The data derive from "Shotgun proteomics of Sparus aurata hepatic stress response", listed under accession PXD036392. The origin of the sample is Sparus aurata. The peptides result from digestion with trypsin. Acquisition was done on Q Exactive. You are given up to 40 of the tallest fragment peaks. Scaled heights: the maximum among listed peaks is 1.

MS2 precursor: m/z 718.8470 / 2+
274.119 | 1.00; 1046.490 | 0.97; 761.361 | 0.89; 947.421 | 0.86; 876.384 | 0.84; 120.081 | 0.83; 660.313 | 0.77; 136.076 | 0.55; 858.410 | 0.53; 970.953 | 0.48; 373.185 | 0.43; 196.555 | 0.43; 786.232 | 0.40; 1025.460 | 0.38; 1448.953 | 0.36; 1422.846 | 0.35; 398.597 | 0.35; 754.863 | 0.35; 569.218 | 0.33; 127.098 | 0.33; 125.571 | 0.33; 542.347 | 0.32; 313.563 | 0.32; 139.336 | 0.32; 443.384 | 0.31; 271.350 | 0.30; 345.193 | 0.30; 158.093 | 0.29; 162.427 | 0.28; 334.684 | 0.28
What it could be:
1) GFSVVADTPEMQR (90%)
Modifications: none
Elemental formula: C61H97N17O21S
Monoisotopic mass: 1435.6766 Da
Matched intensity: 48%
Bond coverage: 5 of 12
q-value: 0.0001
Protein match: LIM and SH3 domain protein 1 (LASP1, A0A671Y0I9)
Organism: Sparus aurata
Observed mass: 1435.679 Da
Order not shown by the fragments: G1-V4, P9-R13
Identified fragments:
ion	m/z
y5	660.313
y6	761.361
y7	876.384
y8	947.421
y9	1046.490
y1-NH3	158.093
b3-H2O	274.119
b4-H2O	373.185
F immonium	120.081